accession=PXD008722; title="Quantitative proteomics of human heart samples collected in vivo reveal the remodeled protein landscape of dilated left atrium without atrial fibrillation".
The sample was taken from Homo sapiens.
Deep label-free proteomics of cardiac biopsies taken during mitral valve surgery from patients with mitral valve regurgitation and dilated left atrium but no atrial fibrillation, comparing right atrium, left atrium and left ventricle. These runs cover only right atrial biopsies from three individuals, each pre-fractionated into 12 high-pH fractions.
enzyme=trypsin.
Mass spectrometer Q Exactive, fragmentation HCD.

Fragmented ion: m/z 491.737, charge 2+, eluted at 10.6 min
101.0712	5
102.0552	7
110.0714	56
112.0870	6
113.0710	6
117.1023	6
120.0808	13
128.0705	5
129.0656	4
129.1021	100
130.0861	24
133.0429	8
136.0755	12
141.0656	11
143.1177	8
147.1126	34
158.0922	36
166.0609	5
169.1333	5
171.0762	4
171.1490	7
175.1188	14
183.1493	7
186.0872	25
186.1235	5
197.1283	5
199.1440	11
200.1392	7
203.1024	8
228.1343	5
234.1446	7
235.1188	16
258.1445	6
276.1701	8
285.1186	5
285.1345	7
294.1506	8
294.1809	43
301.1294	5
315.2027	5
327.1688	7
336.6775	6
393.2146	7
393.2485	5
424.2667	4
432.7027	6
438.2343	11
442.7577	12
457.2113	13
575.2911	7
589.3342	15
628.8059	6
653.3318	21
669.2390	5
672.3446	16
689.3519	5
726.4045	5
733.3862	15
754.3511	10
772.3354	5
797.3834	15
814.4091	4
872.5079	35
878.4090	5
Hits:
- NAGSPVYM(ox)K: 99%
Modified residues: oxidation on M8
Calculated monoisotopic mass: 981.4590 Da
Bond coverage: 5 of 8
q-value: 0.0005
From protein: Protein arginine methyltransferase NDUFAF7, mitochondrial (NDUFAF7, Q7L592)
Peak identities:
101.0712	5 none
102.0552	7 none
110.0714	56 none
112.0870	6 none
113.0710	6 none
117.1023	6 none
120.0808	13 none
128.0705	5 none
129.0656	4 none
129.1021	100 y1-H2O
130.0861	24 y1-NH3
133.0429	8 none
136.0755	12 imm. Y
141.0656	11 none
143.1177	8 none
147.1126	34 y1
158.0922	36 a2
166.0609	5 none
169.1333	5 none
171.0762	4 none
171.1490	7 none
175.1188	14 none
183.1493	7 none
186.0872	25 b2
186.1235	5 none
197.1283	5 none
199.1440	11 none
200.1392	7 none
203.1024	8 none
228.1343	5 none
234.1446	7 none
235.1188	16 none
258.1445	6 none
276.1701	8 none
285.1186	5 none
285.1345	7 none
294.1506	8 y2
294.1809	43 none
301.1294	5 none
315.2027	5 none
327.1688	7 y5++
336.6775	6 none
393.2146	7 y3-CH4SO
393.2485	5 none
424.2667	4 none
432.7027	6 none
438.2343	11 none
442.7577	12 none
457.2113	13 y3
575.2911	7 none
589.3342	15 y5-CH4SO
628.8059	6 none
653.3318	21 y5
669.2390	5 none
672.3446	16 none
689.3519	5 none
726.4045	5 none
733.3862	15 y7-CH4SO
754.3511	10 none
772.3354	5 none
797.3834	15 y7
814.4091	4 none
872.5079	35 none
878.4090	5 none